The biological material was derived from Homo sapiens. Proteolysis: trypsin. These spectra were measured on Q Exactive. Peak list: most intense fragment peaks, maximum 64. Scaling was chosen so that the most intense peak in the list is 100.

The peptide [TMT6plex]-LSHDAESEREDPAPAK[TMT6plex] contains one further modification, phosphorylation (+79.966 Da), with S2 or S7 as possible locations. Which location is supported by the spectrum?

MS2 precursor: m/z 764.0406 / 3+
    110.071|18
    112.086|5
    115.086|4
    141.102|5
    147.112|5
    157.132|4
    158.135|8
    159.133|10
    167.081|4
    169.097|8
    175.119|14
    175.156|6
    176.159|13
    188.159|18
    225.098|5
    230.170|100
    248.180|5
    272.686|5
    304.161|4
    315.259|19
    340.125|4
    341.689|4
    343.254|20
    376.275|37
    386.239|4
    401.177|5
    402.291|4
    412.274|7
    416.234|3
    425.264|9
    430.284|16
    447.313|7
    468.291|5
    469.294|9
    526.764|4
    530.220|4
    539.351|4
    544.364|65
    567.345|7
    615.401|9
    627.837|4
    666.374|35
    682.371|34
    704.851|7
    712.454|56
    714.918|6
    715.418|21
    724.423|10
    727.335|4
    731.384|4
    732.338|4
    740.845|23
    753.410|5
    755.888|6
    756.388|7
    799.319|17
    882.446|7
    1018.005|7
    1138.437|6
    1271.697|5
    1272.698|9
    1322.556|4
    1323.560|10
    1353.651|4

The site is S7, and the peptide is written [TMT6plex]-LSHDAES[Phospho]EREDPAPAK[TMT6plex]. Modification at S7 explains b3 at 567.345, b4 at 682.371 and b6 at 882.446; modification at S2 does not.

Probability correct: 0.99
Peak identities: 110.07 Imm-H, 112.09 Imm-R-NH3, 141.10 int PA-CO, 169.10 int PA, 225.10 int SH, 230.17 intact tag, 272.69 y3++, 315.26 a1, 340.13 int SHD, 341.69 b4++, 343.25 b1, 376.28 y1, 401.18 int RED, 402.29 a2, 412.27 b2-H2O, 430.28 b2, 447.31 y2, 530.22 int ERED, 539.35 a3, 544.36 y3, 567.35 b3, 615.40 y4, 682.37 b4, 712.45 y5, 731.38 parent-H3PO4+++, 740.85 b11-H3PO4++, 753.41 b5, 755.89 y12-H3PO4++, 756.39 y12-H3PO4++ isotope, 882.45 b6